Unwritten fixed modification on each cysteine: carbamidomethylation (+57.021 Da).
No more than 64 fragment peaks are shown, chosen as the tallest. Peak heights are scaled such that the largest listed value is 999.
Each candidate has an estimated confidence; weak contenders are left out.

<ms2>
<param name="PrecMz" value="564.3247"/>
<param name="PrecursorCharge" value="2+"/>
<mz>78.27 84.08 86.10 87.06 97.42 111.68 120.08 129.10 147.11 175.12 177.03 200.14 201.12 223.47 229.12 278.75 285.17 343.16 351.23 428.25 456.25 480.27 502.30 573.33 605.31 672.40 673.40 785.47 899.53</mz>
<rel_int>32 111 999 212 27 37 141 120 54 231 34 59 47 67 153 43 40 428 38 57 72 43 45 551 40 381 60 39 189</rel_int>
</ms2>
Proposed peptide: LDNLVAVLDR
Confidence: 0.99
Mods: none | Matched intensity: 76% | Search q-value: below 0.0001 | Organism: Nitrososphaera viennensis | Measured neutral mass: 1126.635 Da | Order not shown by the fragments: L1-D2, V7-D9
Ions assigned: immonium L/I 86.10; immonium N 87.06; y1 175.12; a2 201.12; b2 229.12; b3 343.16; b4 456.25; y4 502.30; y5 573.33; y6 672.40; y8 899.53

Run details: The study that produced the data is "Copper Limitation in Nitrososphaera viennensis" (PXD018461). Biological source: Nitrososphaera viennensis EN76. Recorded for this sample: strain: EN76; material: cells; treatment: copper limitation (TETA chelator); time: 13 days; extract: TRIzol protein extract. Protein cleavage by trypsin. Run on Q Exactive Plus. The peak lists were processed by MaxQuant, which moves fragments of known charge to their 1+ m/z.